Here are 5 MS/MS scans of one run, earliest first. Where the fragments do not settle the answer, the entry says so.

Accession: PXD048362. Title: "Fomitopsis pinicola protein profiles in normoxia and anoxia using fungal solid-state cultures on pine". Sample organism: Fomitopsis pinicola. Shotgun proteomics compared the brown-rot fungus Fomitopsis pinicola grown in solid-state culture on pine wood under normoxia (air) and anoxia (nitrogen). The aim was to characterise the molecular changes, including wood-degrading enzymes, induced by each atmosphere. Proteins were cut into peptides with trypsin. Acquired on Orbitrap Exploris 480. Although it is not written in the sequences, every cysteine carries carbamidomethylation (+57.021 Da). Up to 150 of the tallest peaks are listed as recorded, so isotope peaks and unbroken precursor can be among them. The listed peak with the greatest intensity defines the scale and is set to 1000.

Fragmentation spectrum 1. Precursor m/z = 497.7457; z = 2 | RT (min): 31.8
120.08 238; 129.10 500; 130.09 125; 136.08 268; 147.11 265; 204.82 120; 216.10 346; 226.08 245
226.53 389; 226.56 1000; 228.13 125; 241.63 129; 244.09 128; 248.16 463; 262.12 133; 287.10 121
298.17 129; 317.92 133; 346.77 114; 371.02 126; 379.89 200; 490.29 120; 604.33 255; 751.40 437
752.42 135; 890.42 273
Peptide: NEFNLETK
Posterior probability: 99%
Could also be: none in contention
Mods: none
Calculated monoisotopic mass: 993.4767 Da
Intensity explained: 52%
Bonds covered: 5 of 7
Fragment ions:
| m/z | ion |
|---|---|
| 120.08 | imm(F) |
| 129.10 | y1-H2O+ |
| 130.09 | y1-NH3+ |
| 147.11 | y1+ |
| 216.10 | a2+ |
| 226.08 | b2-H2O+ |
| 228.13 | internal NL |
| 244.09 | b2+ |
| 248.16 | y2+ |
| 262.12 | internal FN |
| 490.29 | y4+ |
| 604.33 | y5+ |
| 751.40 | y6+ |

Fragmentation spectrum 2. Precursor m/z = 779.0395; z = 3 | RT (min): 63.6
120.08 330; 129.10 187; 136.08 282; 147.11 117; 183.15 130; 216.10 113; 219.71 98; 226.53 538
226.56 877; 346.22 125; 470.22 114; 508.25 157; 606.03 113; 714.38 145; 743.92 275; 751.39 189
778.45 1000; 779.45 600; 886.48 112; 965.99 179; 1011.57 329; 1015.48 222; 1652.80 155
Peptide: TGRGDQVSVDFYTGTPGM[Oxidation]FGVK
Posterior probability: 60%
Could also be: none in contention
Fragment ions:
| m/z | ion |
|---|---|
| 120.08 | imm(F) |
| 129.10 | y1-H2O+ |
| 136.08 | imm(Y) |
| 147.11 | y1+ |
| 508.25 | b10++ |
| 751.39 | y7+ |
| 1015.48 | b10+ |

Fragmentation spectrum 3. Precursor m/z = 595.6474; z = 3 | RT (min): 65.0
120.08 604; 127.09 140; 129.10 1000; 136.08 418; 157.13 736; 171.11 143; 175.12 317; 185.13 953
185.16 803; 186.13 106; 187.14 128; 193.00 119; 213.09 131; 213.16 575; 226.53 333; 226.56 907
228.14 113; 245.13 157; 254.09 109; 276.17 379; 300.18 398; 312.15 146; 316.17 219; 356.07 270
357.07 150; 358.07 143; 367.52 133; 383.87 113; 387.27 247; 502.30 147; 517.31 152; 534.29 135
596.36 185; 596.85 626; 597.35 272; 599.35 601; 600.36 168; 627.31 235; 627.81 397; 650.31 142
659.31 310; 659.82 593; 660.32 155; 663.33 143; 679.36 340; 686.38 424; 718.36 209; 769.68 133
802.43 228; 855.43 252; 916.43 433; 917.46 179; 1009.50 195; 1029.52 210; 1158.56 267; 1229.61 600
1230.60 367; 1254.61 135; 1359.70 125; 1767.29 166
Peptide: VLLAAPFAM[Oxidation]HSWNGVR
Posterior probability: 90%
Could also be: none in contention
Mods: oxidation on M9
Calculated monoisotopic mass: 1783.9192 Da
Intensity explained: 22%
Bonds covered: 6 of 15
Fragment ions:
| m/z | ion |
|---|---|
| 120.08 | imm(F) |
| 175.12 | y1+ |
| 185.16 | a2+ |
| 213.16 | b2+ |
| 316.17 | y5++ |
| 534.29 | b10++ |
| 627.31 | y11-CH4SO++ |
| 650.31 | y11-H2O++ |
| 659.31 | y11++ |
| 718.36 | y6+ |
| 855.43 | y7+ |
| 1009.50 | y9-CH4SO+ |

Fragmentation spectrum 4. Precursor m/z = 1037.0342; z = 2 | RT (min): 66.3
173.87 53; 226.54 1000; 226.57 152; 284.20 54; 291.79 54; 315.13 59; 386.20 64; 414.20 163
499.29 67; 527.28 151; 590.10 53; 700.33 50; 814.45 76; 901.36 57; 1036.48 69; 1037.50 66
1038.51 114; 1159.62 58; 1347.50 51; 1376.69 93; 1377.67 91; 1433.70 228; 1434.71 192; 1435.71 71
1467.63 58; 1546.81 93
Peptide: AGDAVLIGPDANGNFQSTVVK
Posterior probability: 90%
Could also be: none in contention
Mods: none
Calculated monoisotopic mass: 2072.0538 Da
Intensity explained: 34%
Bonds covered: 5 of 20
Fragment ions:
| m/z | ion |
|---|---|
| 315.13 | b4+ |
| 386.20 | a5+ |
| 414.20 | b5+ |
| 527.28 | b6+ |
| 1376.69 | y13+ |
| 1433.70 | y14+ |
| 1434.71 | y14+ isotope |
| 1435.71 | y14+ 2nd isotope |
| 1546.81 | y15+ |

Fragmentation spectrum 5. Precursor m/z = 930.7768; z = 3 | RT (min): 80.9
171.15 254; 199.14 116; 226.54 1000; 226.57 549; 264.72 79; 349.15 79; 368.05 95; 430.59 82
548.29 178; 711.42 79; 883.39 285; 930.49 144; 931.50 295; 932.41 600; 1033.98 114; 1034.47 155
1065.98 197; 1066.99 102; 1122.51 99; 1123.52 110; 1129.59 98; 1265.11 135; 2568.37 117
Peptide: VVSNFIMQALRGEDM[Oxidation]TVYGDGSQTR
Posterior probability: 40%
Could also be: VVSNFIM[Oxidation]QALRGEDMTVYGDGSQTR [20%]
The doubt is over which residue is modified.
Fragment ions (first sequence):
| m/z | ion |
|---|---|
| 171.15 | a2+ |
| 199.14 | b2+ |
| 349.15 | internal SNF |
| 548.29 | y5+ |
| 883.39 | y8+ |
| 1033.98 | y19-CH4SO++ |
| 1034.47 | y19-CH4SO++ isotope |
| 1065.98 | y19++ |
| 1122.51 | y20++ |